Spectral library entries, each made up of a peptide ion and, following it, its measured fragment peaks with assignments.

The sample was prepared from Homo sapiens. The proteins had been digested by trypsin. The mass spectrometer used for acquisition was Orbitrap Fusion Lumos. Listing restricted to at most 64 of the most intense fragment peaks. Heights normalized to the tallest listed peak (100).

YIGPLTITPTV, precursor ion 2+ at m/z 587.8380
109.89 (11)  110.07 (19)  116.07 (12)  118.09 (24)[y1]  120.08 (42)
128.05 (16)  129.10 (17)  136.08 (55)[imm Y]  147.05 (13)  153.10 (14)
155.86 (16)  159.09 (14)  161.92 (15)  171.11 (27)  178.22 (39)
199.11 (43)  199.18 (18)  201.12 (26)[y2-18]  215.14 (26)  219.13 (25)[y2]
226.16 (24)  249.16 (57)[a2]  312.19 (18)[int(PLT)]  316.19 (100)[y3]  345.79 (19)
351.20 (32)  373.22 (34)  417.23 (25)[y4]  420.11 (20)  583.34 (27)
841.49 (19)  1132.66 (23)
Confidence in the match: near certain